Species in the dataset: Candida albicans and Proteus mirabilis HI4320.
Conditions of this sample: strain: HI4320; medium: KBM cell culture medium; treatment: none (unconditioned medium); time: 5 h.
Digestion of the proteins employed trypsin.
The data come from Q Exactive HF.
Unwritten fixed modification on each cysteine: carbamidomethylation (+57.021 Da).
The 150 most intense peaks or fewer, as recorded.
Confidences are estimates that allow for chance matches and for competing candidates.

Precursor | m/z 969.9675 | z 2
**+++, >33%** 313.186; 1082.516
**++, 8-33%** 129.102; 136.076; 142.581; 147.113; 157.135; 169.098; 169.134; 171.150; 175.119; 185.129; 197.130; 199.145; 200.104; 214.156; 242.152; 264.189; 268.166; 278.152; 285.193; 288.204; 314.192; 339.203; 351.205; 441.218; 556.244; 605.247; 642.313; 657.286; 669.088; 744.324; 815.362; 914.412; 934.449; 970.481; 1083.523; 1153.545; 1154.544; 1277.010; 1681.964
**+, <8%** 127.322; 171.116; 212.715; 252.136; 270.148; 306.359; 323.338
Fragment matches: 147.113 y1 +K, 278.152 y2 +M, 441.218 y3 +Y, 556.244 y4 +D, 657.286 y5 +T, 744.324 y6 +S, 815.362 y7 +A, 914.412 y8 +V, 1082.516 y10 +PA, 1153.545 y11 +A, 185.129 b2 +IA, 313.186 b3 +Q, 129.102 y1-H2O, 157.135 a2, 285.193 a3, 169.098 AP internal, 200.104 AQ internal, 214.156 QI-CO internal, 242.152 QI internal, 268.166 PAV internal, 339.203 APAV internal, 136.076 imm Y, 314.192 b3 isotope, 1083.523 y10 isotope, 1154.544 y11 isotope
Peptide call: IAQIMNDAPAVASTDYMK
Confidence: 99%
Elemental formula: C83H135N21O28S2; Monoisotopic mass: 1937.9227 Da; Source protein: Pyruvate dehydrogenase E1 component (aceE, B4F0Y8); Neutral mass: 1937.920 Da; Peptide ends: one end was not made by the enzyme; Order not fixed by the main ion series: I1-A2, I4-D7, P9-A10